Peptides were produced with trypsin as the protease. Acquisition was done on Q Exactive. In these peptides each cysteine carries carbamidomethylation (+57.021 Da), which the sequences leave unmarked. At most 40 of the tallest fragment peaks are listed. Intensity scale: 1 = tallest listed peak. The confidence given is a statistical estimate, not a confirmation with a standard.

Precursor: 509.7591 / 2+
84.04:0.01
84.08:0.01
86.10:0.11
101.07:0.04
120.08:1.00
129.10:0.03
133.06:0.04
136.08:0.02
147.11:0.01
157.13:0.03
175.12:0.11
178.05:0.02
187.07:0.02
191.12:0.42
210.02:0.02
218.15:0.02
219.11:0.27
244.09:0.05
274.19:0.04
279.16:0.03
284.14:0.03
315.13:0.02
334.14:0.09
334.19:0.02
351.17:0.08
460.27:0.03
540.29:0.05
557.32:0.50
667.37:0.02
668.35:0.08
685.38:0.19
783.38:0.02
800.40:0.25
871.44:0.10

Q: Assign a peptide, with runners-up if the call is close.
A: FADQPWVR (firm, 99%)

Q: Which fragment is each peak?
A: y1 = 175.12; y2 = 274.19; y3 = 460.27; y4 = 557.32; y4++ = 279.16; y5 = 685.38; y6 = 800.40; y7 = 871.44; b2 = 219.11; b3 = 334.14; y4-NH3 = 540.29; y5-NH3 = 668.35; y6-NH3 = 783.38; a2 = 191.12; int AD = 187.07; int DQ = 244.09; int PW = 284.14; int ADQ = 315.13; Q-NH3 immonium = 84.04; Q immonium = 101.07; F immonium = 120.08

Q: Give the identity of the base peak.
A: m/z 120.08: F immonium, the immonium ion of phenylalanine.